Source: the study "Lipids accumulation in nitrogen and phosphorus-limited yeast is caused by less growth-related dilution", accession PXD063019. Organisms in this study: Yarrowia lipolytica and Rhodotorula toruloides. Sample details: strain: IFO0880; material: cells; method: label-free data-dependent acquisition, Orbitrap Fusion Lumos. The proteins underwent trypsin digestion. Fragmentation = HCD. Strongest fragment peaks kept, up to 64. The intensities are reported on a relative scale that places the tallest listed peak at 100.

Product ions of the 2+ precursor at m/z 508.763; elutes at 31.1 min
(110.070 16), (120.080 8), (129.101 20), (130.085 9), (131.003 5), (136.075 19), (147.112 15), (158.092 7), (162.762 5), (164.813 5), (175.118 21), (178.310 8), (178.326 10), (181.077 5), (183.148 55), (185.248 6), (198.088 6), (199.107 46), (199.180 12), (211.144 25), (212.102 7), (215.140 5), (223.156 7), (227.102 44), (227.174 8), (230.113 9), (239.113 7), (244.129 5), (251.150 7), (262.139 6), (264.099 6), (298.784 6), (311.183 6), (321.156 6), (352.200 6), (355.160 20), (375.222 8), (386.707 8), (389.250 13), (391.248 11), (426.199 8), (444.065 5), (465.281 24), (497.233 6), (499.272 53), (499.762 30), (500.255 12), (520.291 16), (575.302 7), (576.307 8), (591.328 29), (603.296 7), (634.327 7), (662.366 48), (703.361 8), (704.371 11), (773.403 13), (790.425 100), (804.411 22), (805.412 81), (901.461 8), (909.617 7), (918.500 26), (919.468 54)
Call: PEQAAMTIR, probability 99%
Chemical formula: C42H73N13O14S | Backbone bonds with an ion: 7 of 8 | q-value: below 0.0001 | Precursor neutral mass: 1015.511 Da
What each peak is: 175.118 y1, 389.250 y3, 520.291 y4, 591.328 y5, 662.366 y6, 790.425 y7, 919.468 y8, 227.102 b2, 355.160 b3, 426.199 b4, 497.233 b5, 158.092 y1-NH3, 773.403 y7-NH3, 386.707 y7-H2O^2+, 901.461 y8-H2O, 199.107 a2, 499.762 precursor-H2O^2+, 500.255 precursor-NH3^2+, 215.140 int(TI)